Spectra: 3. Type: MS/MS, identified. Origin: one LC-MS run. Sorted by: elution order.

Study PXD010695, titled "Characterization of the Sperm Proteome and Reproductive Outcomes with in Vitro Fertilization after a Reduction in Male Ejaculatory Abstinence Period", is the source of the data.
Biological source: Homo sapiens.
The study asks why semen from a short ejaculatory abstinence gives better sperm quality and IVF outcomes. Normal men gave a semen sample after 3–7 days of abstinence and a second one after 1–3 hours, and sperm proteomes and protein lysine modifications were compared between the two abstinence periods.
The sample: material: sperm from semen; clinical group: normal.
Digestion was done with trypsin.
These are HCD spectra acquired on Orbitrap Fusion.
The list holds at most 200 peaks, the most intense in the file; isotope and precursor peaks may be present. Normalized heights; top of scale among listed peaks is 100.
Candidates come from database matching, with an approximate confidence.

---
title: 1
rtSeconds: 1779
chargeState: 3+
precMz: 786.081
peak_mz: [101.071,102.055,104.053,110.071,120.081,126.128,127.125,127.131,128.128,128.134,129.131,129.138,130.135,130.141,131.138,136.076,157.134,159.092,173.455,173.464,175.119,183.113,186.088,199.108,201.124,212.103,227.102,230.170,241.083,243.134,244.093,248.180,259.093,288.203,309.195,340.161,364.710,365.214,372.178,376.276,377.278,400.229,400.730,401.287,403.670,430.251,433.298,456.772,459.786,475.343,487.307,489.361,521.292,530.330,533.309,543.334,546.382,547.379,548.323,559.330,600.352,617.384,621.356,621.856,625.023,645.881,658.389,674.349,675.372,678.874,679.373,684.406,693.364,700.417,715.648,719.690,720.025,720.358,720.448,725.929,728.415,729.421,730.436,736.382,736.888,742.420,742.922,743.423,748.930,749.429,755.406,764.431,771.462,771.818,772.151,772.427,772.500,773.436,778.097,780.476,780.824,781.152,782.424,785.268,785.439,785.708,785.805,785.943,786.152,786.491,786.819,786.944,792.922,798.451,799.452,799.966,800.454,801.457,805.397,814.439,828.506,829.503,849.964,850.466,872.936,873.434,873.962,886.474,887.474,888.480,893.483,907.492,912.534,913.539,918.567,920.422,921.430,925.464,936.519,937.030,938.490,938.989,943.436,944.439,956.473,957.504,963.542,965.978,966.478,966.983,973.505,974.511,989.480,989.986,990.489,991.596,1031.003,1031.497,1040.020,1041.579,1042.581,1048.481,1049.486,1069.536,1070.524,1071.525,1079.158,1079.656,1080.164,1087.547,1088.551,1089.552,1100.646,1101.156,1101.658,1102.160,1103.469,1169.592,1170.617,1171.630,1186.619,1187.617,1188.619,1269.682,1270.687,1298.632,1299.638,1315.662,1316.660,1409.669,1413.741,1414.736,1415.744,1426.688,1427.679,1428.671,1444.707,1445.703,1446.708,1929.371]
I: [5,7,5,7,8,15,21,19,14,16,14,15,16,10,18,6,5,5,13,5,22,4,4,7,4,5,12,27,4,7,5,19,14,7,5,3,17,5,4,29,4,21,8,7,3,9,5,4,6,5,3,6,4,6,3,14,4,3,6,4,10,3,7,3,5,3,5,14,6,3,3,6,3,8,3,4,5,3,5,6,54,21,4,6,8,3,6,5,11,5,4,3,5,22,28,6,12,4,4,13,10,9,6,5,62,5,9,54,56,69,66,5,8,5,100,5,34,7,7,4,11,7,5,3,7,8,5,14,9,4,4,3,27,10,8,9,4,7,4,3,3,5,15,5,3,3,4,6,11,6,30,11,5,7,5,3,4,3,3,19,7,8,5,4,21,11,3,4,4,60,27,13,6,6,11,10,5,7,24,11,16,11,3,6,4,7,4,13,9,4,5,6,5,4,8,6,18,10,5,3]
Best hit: [TMT6plex]-AEIGQAIEEVNSNNQELLR, confident
Protein match: Kinesin-like protein KIFC3 (KIFC3, Q9BVG8)
Fragment annotation: Imm-Q (101.07) | Imm-E (102.06) | reporter ion (126.13) | reporter ion (127.13) | reporter ion (127.13) | reporter ion (128.13) | reporter ion (128.13) | reporter ion (129.13) | reporter ion (129.14) | reporter ion (130.14) | reporter ion (130.14) | reporter ion (131.14) | y1 (175.12) | int(GQ) (186.09) | tag ion (230.17) | int(EE-H2O) (241.08) | int(EI) (243.13) | int(EE) (259.09) | y2 (288.20) | int(IEE) (372.18) | y3 (401.29) | b2 (430.25) | y4 (530.33) | b3 (543.33) | b4 (600.35) | y5 (658.39) | a5 (700.42) | b5 (728.42) | b5 M+1 (729.42) | y6-NH3 (755.41) | a6 (771.46) | y6 (772.43) | y6 M+1 (773.44) | b6-NH3 (782.42) | b6 (799.45) | b6 M+1 (800.45) | b6 M+2 (801.46) | y7 (886.47) | y7 M+1 (887.47) | y7 M+2 (888.48) | b7 (912.53) | b7 M+1 (913.54) | y8-NH3 (956.47) | y8 (973.51) | y8 M+1 (974.51) | b8 (1041.58) | b8 M+1 (1042.58) | y9-H2O (1069.54) | y9-NH3 (1070.52) | y9-NH3 M+1 (1071.53) | y9 (1087.55) | y9 M+1 (1088.55) | y9 M+2 (1089.55) | y10-NH3 (1169.59) | b9 (1170.62) | b9 M+1 (1171.63) | y10 (1186.62) | y10 M+1 (1187.62) | y10 M+2 (1188.62) | b10 (1269.68) | b10 M+1 (1270.69) | y11-NH3 (1298.63) | y11-NH3 M+1 (1299.64) | y11 (1315.66) | y11 M+1 (1316.66) | y12-H2O (1426.69) | y12-NH3 (1427.68) | y12-NH3 M+1 (1428.67) | y12 (1444.71) | y12 M+1 (1445.70) | y12 M+2 (1446.71)

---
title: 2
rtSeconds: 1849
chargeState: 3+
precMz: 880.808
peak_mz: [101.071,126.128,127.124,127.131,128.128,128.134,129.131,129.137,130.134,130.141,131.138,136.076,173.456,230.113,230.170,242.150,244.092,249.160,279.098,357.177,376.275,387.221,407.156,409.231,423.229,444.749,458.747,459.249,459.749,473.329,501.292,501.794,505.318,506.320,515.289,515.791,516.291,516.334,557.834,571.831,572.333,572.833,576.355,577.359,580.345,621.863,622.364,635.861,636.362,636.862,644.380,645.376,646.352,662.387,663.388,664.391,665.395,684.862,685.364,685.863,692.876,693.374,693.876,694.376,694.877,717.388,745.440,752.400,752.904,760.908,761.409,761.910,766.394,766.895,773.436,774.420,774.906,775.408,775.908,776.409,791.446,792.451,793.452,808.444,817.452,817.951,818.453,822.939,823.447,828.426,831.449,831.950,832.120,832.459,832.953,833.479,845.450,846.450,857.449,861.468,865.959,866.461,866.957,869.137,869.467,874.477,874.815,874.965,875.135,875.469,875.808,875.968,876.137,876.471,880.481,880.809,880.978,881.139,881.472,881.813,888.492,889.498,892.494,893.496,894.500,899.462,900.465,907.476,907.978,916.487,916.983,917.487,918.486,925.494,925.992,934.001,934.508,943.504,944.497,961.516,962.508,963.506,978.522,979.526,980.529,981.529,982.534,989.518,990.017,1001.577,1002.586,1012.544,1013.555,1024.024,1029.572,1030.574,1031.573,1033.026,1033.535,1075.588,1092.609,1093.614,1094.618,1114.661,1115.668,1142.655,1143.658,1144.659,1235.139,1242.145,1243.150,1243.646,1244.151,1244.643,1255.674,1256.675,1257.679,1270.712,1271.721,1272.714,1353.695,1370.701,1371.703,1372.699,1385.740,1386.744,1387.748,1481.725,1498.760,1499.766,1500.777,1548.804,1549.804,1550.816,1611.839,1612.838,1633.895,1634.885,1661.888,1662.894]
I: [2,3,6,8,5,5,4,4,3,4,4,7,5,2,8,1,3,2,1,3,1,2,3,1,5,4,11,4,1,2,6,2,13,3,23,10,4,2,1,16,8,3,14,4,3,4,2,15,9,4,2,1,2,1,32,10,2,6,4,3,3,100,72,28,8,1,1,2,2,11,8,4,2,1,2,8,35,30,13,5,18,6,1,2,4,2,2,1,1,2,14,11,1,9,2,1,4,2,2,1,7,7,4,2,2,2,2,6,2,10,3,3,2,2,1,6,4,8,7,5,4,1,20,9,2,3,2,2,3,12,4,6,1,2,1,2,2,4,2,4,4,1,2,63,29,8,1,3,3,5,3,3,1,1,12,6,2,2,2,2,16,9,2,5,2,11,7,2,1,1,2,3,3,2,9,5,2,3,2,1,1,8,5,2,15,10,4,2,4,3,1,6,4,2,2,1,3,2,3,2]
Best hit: [TMT6plex]-RMEAQALLQDYISTQSAK[TMT6plex]E, confident
Protein match: Alanyl-tRNA editing protein Aarsd1 (AARSD1, Q9BTE6)
Fragment annotation: Imm-Q (101.07) | reporter ion (126.13) | reporter ion (127.12) | reporter ion (127.13) | reporter ion (128.13) | reporter ion (128.13) | reporter ion (129.13) | reporter ion (129.14) | reporter ion (130.13) | reporter ion (130.14) | reporter ion (131.14) | Imm-Y (136.08) | int(TQ) (230.11) | tag ion (230.17) | int(LQ) (242.15) | int(QD) (244.09) | int(DY) (279.10) | int(LQD) (357.18) | y5-H2O²⁺ (387.22) | int(QDY) (407.16) | b5²⁺ (423.23) | b6²⁺ (458.75) | b6²⁺ M+1 (459.25) | b6²⁺ M+2 (459.75) | y2 (505.32) | y2 M+1 (506.32) | b7²⁺ (515.29) | b7²⁺ M+1 (515.79) | b7²⁺ M+2 (516.29) | int(SAK[TMT6plex]) (516.33) | b8²⁺ (571.83) | b8²⁺ M+1 (572.33) | b8²⁺ M+2 (572.83) | y3 (576.36) | y3 M+1 (577.36) | b9²⁺ (635.86) | b9²⁺ M+1 (636.36) | b9²⁺ M+2 (636.86) | y4-H2O (645.38) | b3 (646.35) | y4 (663.39) | y4 M+1 (664.39) | y4 M+2 (665.40) | b10-NH3²⁺ (684.86) | b10-NH3²⁺ M+1 (685.36) | b10-NH3²⁺ M+2 (685.86) | b10²⁺ (693.37) | b10²⁺ M+1 (693.88) | b10²⁺ M+2 (694.38) | b10²⁺ M+3 (694.88) | b4 (717.39) | b11-NH3²⁺ (766.39) | b11-NH3²⁺ M+1 (766.90) | y5-H2O (773.44) | y5-NH3 (774.42) | b11²⁺ (774.91) | b11²⁺ M+1 (775.41) | b11²⁺ M+2 (775.91) | b11²⁺ M+3 (776.41) | y5 (791.45) | y5 M+1 (792.45) | y5 M+2 (793.45) | a5 (817.45) | a5 M+1 (818.45) | b12-NH3²⁺ (822.94) | b12-NH3²⁺ M+1 (823.45) | b5-NH3 (828.43) | b12²⁺ (831.45) | b12²⁺ M+1 (831.95) | b5 (845.45) | b5 M+1 (846.45) | b13-H2O²⁺ (865.96) | b13-H2O²⁺ M+1 (866.46) | b13-H2O²⁺ M+2 (866.96) | y6-H2O (874.48) | b13²⁺ (874.97) | parent-NH3³⁺ (875.14) | y6-NH3 (875.47) | parent³⁺ (880.81) | parent³⁺ M+1 (881.14) | parent³⁺ M+2 (881.47) | parent³⁺ M+3 (881.81) | a6 (888.49) | a6 M+1 (889.50) | y6 (892.49) | y6 M+1 (893.50) | y6 M+2 (894.50) | b6-NH3 (899.46) | b6-NH3 M+1 (900.47) | b6 (916.49) | b6 M+1 (917.49) | b6 M+2 (918.49) | b14²⁺ (925.49) | b14²⁺ M+1 (925.99) | y7-H2O (961.52) | y15²⁺ (962.51) | y7 (979.53) | y7 M+1 (980.53) | y7 M+2 (981.53) | y7 M+3 (982.53) | b15²⁺ (989.52) | b15²⁺ M+1 (990.02) | a7 (1001.58) | a7 M+1 (1002.59) | b7-NH3 (1012.54) | b7-NH3 M+1 (1013.56) | b16-H2O²⁺ (1024.02) | b7 (1029.57) | b7 M+1 (1030.57) | b7 M+2 (1031.57) | b16²⁺ (1033.03) | b16²⁺ M+1 (1033.54) | y8-NH3 (1075.59) | y8 (1092.61) | y8 M+1 (1093.61) | y8 M+2 (1094.62) | a8 (1114.66) | a8 M+1 (1115.67) | b8 (1142.66) | b8 M+1 (1143.66) | b8 M+2 (1144.66) | y9 (1255.67) | y9 M+1 (1256.68) | y9 M+2 (1257.68) | b9 (1270.71) | b9 M+1 (1271.72) | b9 M+2 (1272.71) | y10 (1370.70) | y10 M+1 (1371.70) | y10 M+2 (1372.70) | b10 (1385.74) | b10 M+1 (1386.74) | b10 M+2 (1387.75) | y11-NH3 (1481.73) | y11 (1498.76) | y11 M+1 (1499.77) | y11 M+2 (1500.78) | b11 (1548.80) | b11 M+1 (1549.80) | b11 M+2 (1550.82) | y12 (1611.84) | y12 M+1 (1612.84) | a12 (1633.90) | b12 (1661.89) | b12 M+1 (1662.89)

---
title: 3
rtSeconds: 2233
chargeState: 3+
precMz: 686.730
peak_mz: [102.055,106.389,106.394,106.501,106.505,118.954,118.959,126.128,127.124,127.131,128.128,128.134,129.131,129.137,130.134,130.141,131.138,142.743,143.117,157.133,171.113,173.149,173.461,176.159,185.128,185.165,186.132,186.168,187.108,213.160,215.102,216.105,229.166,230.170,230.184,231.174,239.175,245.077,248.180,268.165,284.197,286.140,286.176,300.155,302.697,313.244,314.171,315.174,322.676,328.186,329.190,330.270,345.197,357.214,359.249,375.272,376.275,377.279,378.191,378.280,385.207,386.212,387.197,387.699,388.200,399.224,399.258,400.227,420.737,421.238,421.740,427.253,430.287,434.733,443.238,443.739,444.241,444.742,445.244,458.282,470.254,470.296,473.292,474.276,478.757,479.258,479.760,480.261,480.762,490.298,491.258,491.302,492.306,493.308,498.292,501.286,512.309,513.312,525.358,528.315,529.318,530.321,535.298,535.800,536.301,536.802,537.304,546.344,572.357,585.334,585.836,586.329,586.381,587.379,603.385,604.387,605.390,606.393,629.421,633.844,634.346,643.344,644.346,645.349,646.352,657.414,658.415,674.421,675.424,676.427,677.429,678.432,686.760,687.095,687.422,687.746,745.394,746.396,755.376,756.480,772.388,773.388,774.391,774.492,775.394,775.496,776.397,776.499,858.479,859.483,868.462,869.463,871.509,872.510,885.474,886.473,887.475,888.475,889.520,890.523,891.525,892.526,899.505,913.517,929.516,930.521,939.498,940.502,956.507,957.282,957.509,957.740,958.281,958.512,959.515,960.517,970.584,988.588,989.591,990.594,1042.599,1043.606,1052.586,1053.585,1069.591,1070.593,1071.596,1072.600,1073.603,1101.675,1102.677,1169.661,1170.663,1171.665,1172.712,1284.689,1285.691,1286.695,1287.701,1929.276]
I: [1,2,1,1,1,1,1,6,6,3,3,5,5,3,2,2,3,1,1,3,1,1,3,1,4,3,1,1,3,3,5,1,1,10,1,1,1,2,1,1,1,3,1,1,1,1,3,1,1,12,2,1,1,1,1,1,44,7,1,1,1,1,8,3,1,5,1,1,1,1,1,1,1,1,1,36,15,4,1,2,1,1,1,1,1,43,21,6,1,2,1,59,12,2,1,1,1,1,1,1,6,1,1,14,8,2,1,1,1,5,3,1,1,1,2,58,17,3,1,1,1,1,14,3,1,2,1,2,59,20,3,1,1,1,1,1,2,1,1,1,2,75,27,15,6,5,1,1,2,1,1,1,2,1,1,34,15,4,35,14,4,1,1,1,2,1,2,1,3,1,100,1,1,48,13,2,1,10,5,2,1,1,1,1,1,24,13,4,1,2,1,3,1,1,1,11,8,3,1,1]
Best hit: [TMT6plex]-DLADELALVDVALDK[TMT6plex], confident
Protein match: L-lactate dehydrogenase C chain (LDHC, P07864)
Fragment annotation: Imm-E (102.06) | reporter ion (126.13) | reporter ion (127.12) | reporter ion (127.13) | reporter ion (128.13) | reporter ion (128.13) | reporter ion (129.13) | reporter ion (129.14) | reporter ion (130.13) | reporter ion (130.14) | reporter ion (131.14) | int(VA-CO) (143.12) | int(LA-CO) (157.13) | int(VA) (171.11) | int(LA) (185.13) | int(LV-CO) (185.17) | int(LA) M+1 (186.13) | int(LV-CO) M+1 (186.17) | int(VD-CO) (187.11) | int(LV) (213.16) | int(VD) (215.10) | int(VD) M+1 (216.11) | tag ion (230.17) | tag ion M+1 (231.17) | int(DE) (245.08) | int(ALV) (284.20) | int(DVA) (286.14) | int(LAD) (300.16) | y3²⁺ (302.70) | int(ELA) (314.17) | int(ELA) M+1 (315.17) | int(LVD) (328.19) | int(LVD) M+1 (329.19) | b1 (345.20) | y1-NH3 (359.25) | y1 (376.28) | y1 M+1 (377.28) | y1 M+2 (378.28) | int(VDVA) (385.21) | int(VDVA) M+1 (386.21) | int(ALVD) (399.22) | int(ALVD) M+1 (400.23) | int(ELAL) (427.25) | a2 (430.29) | b2 (458.28) | y2-H2O (473.29) | y2-NH3 (474.28) | y2 (491.30) | y2 M+1 (492.31) | y2 M+2 (493.31) | b3 (529.32) | b3 M+1 (530.32) | y3-H2O (586.38) | y3-H2O M+1 (587.38) | y3 (604.39) | y3 M+1 (605.39) | y3 M+2 (606.39) | b4 (644.35) | b4 M+1 (645.35) | b4 M+2 (646.35) | y4-H2O (657.41) | y4-H2O M+1 (658.42) | y4 (675.42) | y4 M+1 (676.43) | y4 M+2 (677.43) | y4 M+3 (678.43) | a5 (745.39) | a5 M+1 (746.40) | b5-H2O (755.38) | y5-H2O (756.48) | b5 (773.39) | b5 M+1 (774.39) | y5 (774.49) | b5 M+2 (775.39) | y5 M+1 (775.50) | b5 M+3 (776.40) | y5 M+2 (776.50) | a6 (858.48) | a6 M+1 (859.48) | b6-H2O (868.46) | b6-H2O M+1 (869.46) | y6-H2O (871.51) | y6-H2O M+1 (872.51) | b6 (886.47) | b6 M+1 (887.48) | b6 M+2 (888.48) | y6 (889.52) | y6 M+1 (890.52) | y6 M+2 (891.53) | y6 M+3 (892.53) | a7 (929.52) | a7 M+1 (930.52) | b7-H2O (939.50) | b7-H2O M+1 (940.50) | b7 (957.51) | b7 M+1 (958.51) | b7 M+2 (959.52) | b7 M+3 (960.52) | y7-H2O (970.58) | y7 (988.59) | y7 M+1 (989.59) | y7 M+2 (990.59) | a8 (1042.60) | a8 M+1 (1043.61) | b8-H2O (1052.59) | b8-H2O M+1 (1053.59) | b8 (1070.59) | b8 M+1 (1071.60) | b8 M+2 (1072.60) | b8 M+3 (1073.60) | y8 (1101.68) | y8 M+1 (1102.68) | b9 (1169.66) | b9 M+1 (1170.66) | b9 M+2 (1171.67) | y9 (1172.71) | b10 (1284.69) | b10 M+1 (1285.69) | b10 M+2 (1286.70) | b10 M+3 (1287.70)